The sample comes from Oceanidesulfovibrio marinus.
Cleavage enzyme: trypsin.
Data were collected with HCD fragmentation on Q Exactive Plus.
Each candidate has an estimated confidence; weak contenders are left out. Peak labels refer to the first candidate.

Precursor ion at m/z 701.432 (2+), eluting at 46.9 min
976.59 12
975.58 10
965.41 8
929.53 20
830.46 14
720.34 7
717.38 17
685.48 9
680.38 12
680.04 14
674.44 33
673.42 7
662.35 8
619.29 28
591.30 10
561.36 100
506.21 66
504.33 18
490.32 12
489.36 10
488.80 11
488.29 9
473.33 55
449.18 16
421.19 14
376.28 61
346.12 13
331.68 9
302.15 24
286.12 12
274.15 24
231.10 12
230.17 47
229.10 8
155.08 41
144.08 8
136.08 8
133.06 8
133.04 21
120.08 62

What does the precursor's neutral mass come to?
Take the m/z, subtract 1.00728, multiply what remains by 2, and you get 1400.849 Da.

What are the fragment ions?
376.28 is y1 | 473.33 is y2 | 685.48 is y4 | 717.38 is b5 | 830.46 is b6 | 929.53 is b7 | 230.17 is tag ion

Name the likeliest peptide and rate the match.
[TMT6plex]-AGMLDLVPK[TMT6plex]
Est. probability: 0.99